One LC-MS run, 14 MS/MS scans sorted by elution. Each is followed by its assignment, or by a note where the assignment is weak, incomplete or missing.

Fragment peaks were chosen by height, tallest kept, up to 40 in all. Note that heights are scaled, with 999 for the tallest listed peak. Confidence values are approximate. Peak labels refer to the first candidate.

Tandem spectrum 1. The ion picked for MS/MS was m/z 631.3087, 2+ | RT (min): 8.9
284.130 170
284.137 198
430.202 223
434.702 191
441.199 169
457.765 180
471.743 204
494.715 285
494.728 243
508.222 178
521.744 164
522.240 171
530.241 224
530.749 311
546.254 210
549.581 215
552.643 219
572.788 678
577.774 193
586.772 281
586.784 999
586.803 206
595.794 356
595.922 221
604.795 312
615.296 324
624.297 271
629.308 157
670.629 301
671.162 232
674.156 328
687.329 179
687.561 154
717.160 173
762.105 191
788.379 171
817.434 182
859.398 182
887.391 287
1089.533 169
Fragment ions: 1089.533 [y9] | 595.794 [y10^2 +T] | 859.398 [b7] | 430.202 [b7^2] | 494.728 [b8^2 +E] | 530.241 [b9^2 +A] | 586.784 [b10^2 +L] | 471.743 [y8-H2O^2] | 284.130 [b3-H2O] | 577.774 [b10-H2O^2]
Rank 1: ATEEKYHEALA (99%)

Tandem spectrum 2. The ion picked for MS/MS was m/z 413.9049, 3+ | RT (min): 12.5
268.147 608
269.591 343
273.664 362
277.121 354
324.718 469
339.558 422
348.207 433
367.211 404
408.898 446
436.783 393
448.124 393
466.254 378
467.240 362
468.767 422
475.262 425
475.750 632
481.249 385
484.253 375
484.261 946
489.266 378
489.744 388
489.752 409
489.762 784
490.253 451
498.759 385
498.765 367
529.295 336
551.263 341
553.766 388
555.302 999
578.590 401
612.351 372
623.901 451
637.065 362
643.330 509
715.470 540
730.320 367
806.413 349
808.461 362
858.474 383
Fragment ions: 808.461 [y7] | 529.295 [b4] | 643.330 [b5 +N] | 858.474 [b7 +KS] | 489.266 [b8-H2O^2] | 489.752 [b8-NH3^2] | 490.253 [b8-NH3^2 iso1]
Rank 1: QRFPNKSHLI (90%)

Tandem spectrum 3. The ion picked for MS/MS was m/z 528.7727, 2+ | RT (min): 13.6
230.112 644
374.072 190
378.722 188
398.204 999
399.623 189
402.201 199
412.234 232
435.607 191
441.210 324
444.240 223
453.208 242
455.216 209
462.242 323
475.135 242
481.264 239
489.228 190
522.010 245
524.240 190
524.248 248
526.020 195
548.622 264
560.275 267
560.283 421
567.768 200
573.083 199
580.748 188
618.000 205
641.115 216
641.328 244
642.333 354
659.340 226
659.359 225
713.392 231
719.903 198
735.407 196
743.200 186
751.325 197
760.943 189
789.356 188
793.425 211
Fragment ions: 398.204 [y4] | 230.112 [b3 +SAA] | 402.201 [b5 +AT] | 489.228 [b6 +S] | 560.275 [b7 +A] | 659.340 [b8 +V] | 641.328 [b8-H2O]
Rank 1: SAAATSAVPAPN (90%)

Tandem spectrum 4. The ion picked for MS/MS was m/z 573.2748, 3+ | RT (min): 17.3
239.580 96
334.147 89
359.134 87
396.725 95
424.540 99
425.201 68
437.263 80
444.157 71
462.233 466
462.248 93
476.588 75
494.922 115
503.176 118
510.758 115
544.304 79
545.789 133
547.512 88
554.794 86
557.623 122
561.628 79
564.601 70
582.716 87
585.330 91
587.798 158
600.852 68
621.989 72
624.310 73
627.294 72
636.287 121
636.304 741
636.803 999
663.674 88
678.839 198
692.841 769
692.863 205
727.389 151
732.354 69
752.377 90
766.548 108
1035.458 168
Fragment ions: 334.147 [y3 +PMS] | 636.304 [b11^2] | 692.841 [b12^2 +L] | 627.294 [b11-H2O^2] | 732.354 [b13-H2O^2] | 462.248 [RYAA internal] | 636.803 [b11^2 iso1]
Rank 1: HVTGRYAAYHDLPMS (35%)

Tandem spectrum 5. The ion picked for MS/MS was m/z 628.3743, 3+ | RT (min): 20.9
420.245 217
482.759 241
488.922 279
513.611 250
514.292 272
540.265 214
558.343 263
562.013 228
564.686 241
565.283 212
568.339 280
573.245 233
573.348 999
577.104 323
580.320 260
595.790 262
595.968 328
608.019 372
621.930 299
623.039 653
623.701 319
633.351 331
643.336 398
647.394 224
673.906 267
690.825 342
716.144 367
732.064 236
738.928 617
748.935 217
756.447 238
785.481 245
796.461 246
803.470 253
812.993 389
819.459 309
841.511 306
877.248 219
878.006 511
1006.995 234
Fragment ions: 841.511 [y7] | 514.292 [y9^2 +EG] | 878.006 [y15^2] | 803.470 [y14-H2O^2]
Rank 1: KMLKNLKEGGHRVLIF (60%)

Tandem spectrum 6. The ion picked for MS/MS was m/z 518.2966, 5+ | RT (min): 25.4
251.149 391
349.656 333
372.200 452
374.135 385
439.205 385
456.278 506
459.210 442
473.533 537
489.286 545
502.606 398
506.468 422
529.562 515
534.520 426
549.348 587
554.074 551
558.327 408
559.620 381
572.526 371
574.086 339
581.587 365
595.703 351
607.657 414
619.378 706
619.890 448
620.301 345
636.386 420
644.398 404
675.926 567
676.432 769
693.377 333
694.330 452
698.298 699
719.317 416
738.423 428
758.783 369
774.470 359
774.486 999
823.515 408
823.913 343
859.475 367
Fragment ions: 619.378 [y11^2] | 675.926 [y12^2 +I] | 676.432 [y12^2 iso1]
Rank 1: EVEQMRNGPPVIHSGIKDLKVLK (60%)

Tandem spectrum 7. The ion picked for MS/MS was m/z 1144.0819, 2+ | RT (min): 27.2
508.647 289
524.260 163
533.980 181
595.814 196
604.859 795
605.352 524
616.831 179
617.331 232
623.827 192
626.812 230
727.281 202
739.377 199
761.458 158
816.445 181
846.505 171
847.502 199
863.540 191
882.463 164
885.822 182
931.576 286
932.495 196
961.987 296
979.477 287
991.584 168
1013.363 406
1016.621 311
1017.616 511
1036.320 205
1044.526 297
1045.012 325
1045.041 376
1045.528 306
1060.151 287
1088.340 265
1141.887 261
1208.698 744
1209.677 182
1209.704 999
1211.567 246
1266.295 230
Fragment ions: 1044.526 [y19^2] | 979.477 [b18^2]
Rank 1: AQPQVTMQQPAVHVQGQEPLT (60%)

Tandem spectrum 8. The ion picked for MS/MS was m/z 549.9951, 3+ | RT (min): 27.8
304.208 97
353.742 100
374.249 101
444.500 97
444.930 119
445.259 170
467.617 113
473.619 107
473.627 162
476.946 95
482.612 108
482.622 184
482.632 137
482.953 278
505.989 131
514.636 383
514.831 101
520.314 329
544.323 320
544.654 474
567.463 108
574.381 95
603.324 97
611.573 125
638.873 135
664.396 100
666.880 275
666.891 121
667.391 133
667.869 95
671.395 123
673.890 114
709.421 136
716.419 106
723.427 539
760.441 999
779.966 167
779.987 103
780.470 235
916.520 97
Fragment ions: 760.441 [y14^2] | 666.880 [b12^2] | 723.427 [b13^2 +L] | 779.966 [b14^2 +L] | 544.323 [precursor-NH3^3] | 544.654 [precursor-NH3^3 iso1] | 780.470 [b14^2 iso1]
Rank 1: KGPRPVVYLQHGLLA (90%)

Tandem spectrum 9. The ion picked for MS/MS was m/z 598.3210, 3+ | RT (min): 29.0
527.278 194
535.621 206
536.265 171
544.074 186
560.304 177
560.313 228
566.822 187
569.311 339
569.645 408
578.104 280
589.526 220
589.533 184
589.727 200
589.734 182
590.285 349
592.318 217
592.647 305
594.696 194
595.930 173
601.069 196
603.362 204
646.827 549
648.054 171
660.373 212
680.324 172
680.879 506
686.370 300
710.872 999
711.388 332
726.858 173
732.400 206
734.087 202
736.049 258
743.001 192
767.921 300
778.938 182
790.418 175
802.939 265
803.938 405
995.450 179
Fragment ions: 995.450 [y8] | 590.285 [y10^2 +AL] | 646.827 [y11^2 +I] | 710.872 [y12^2 +K] | 802.939 [y14^2 +AL] | 535.621 [y14^3] | 569.311 [y15^3 +T] | 592.318 [precursor-H2O^3] | 592.647 [precursor-NH3^3] | 569.645 [y15^3 iso1]
Rank 1: STALKIALEFDKDRAD (90%)

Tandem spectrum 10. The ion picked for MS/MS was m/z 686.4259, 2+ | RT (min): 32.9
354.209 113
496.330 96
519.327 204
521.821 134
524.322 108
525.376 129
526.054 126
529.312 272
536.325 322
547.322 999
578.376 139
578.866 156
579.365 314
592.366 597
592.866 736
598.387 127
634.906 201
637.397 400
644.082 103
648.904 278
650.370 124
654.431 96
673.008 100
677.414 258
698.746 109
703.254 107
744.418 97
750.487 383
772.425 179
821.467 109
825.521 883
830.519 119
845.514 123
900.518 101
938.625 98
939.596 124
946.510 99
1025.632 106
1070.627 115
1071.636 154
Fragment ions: 825.521 [y8] | 547.322 [b5] | 772.425 [b7 +PQ] | 900.518 [b8 +K] | 1070.627 [b10 +GI] | 592.366 [b11^2 +L] | 648.904 [b12^2 +I] | 529.312 [b5-H2O] | 519.327 [a5] | 677.414 [precursor-H2O^2] | 354.209 [PQK internal] | 637.397 [PQKGIL internal] | 592.866 [b11^2 iso1]
Rank 1: TGFKIPQKGILIG (99%)

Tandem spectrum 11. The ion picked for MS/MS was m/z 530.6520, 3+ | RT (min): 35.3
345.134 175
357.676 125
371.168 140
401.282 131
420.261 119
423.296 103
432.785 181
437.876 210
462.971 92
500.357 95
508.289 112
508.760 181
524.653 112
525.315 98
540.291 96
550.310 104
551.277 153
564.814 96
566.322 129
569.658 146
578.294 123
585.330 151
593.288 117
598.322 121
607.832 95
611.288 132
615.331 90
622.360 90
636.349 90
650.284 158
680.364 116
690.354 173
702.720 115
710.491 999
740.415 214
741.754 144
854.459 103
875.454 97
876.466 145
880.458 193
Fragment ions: 401.282 [y3 +LLR] | 500.357 [y4 +V] | 710.491 [y6 +PL] | 880.458 [b8] | 432.785 [y8-H2O^2] | 690.354 [b6-H2O] | 524.653 [precursor-H2O^3] | 423.296 [PLVL internal]
Rank 1: RLYSTSATPLVLLR (60%)

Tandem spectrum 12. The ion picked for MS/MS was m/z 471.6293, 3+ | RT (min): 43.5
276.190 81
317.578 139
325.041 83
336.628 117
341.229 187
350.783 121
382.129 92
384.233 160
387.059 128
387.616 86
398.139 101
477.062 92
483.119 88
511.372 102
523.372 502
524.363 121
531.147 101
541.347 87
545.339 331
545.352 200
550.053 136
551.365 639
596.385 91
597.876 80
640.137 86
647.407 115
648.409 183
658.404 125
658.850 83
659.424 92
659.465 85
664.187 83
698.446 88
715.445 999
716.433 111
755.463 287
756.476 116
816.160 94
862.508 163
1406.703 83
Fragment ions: 545.339 [y5] | 715.445 [y7 +GL] | 862.508 [y8 +F] | 341.229 [b3 +ARL] | 551.365 [b5 +PL] | 276.190 [b5^2] | 755.463 [b7 +FG] | 597.876 [b11^2] | 647.407 [b12^2 +V] | 523.372 [a5] | 384.233 [GLGR internal]
Rank 1: ARLPLFGLGRLVT (99%)

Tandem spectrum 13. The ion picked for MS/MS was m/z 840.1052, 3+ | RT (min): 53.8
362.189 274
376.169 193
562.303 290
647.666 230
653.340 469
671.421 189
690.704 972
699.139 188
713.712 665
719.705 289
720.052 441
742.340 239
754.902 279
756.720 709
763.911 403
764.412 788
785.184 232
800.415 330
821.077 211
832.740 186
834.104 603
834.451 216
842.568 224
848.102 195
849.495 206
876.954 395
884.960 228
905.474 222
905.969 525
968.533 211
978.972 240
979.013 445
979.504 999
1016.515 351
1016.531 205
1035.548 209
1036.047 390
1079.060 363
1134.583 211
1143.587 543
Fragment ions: 362.189 [y3 +ELT] | 562.303 [y5 +LS] | 376.169 [b3 +PMF] | 1016.531 [b9] | 763.911 [b14^2] | 876.954 [b16^2 +PE] | 905.474 [b17^2 +G] | 979.013 [b18^2 +F] | 1035.548 [b19^2 +L] | 1079.060 [b20^2 +S] | 1143.587 [b21^2 +E] | 754.902 [b14-H2O^2] | 1134.583 [b21-H2O^2] | 834.104 [precursor-H2O^3] | 1036.047 [b19^2 iso1]
Rank 1: PMFIVNTNVPRASVPEGFLSELT (90%)

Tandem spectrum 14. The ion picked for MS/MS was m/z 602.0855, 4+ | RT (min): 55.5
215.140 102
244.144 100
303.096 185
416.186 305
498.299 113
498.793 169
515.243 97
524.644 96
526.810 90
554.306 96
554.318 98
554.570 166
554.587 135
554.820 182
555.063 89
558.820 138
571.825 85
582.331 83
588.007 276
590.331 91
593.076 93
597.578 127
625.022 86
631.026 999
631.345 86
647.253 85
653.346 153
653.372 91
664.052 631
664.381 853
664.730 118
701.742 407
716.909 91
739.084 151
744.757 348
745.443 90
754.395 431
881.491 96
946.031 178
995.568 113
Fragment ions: 653.346 [y7] | 754.395 [y8 +T] | 588.007 [y17^3] | 946.031 [y18^2 +E] | 631.026 [y18^3] | 995.568 [y19^2 +V] | 664.052 [y19^3] | 701.742 [y20^3 +L] | 744.757 [y21^3 +E] | 558.820 [y21^4] | 303.096 [b2 +[Acetyl]-ME] | 416.186 [b3 +L] | 590.331 [b10-H2O^2] | 597.578 [precursor-H2O^4]
Rank 1: [Acetyl]-MELVEVLKRGVQQVTGHGGLRG (90%)

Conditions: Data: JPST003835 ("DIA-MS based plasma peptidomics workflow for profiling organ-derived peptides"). Source species: Mus musculus. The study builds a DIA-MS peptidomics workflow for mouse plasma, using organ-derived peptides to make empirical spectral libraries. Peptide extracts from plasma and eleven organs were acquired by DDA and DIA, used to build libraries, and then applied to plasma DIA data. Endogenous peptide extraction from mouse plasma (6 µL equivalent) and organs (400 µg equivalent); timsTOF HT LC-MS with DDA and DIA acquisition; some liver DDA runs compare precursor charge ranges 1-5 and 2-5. Experimental condition: material: liver; extract: endogenous peptide extract. The experiment did not involve protease digestion of the sample. For these measurements the instrument was timsTOF HT.